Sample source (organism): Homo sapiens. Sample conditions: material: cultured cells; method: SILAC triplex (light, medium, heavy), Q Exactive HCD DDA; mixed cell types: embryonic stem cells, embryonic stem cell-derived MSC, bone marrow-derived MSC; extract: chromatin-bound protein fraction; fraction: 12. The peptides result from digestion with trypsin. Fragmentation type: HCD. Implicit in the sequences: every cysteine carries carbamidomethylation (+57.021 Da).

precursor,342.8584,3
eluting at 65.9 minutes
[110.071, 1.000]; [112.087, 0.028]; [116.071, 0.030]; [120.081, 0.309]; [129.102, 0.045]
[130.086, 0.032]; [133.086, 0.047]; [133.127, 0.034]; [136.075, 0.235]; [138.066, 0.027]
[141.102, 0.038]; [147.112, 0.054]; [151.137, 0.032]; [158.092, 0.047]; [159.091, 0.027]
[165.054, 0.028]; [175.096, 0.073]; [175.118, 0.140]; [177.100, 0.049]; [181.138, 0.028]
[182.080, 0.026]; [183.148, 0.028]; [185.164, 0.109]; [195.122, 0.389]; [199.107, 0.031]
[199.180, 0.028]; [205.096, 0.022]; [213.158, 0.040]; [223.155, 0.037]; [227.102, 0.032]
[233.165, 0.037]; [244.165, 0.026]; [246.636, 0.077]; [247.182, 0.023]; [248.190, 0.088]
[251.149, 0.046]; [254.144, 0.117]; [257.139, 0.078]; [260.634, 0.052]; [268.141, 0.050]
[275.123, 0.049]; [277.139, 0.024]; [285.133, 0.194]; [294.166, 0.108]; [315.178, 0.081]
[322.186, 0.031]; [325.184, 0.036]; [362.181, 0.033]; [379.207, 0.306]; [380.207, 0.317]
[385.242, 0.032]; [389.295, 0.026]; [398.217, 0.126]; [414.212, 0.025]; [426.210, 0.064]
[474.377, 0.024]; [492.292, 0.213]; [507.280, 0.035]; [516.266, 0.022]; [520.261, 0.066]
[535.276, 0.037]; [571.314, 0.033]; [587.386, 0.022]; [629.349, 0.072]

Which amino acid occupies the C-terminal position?
Arginine, written R.

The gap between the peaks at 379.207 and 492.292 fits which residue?
A gap of 113.085 fits leucine or isoleucine (L/I), residue mass 113.084.

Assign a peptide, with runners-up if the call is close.
HFLHLGFR
Match confidence: firm

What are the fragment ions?
* 110.071 = immonium H
* 112.087 = immonium R-NH3
* 120.081 = immonium F
* 158.092 = y1-NH3
* 175.118 = y1
* 177.100 = int(GF-CO)
* 205.096 = int(GF)
* 223.155 = int(LH-CO)
* 251.149 = int(LH)
* 257.139 = a2
* 268.141 = b4++
* 285.133 = b2
* 315.178 = y5++
* 322.186 = y2
* 362.181 = y3-NH3
* 379.207 = y3
* 380.207 = b3-H2O
* 398.217 = b3
* 492.292 = y4
* 507.280 = a4
* 535.276 = b4
* 629.349 = y5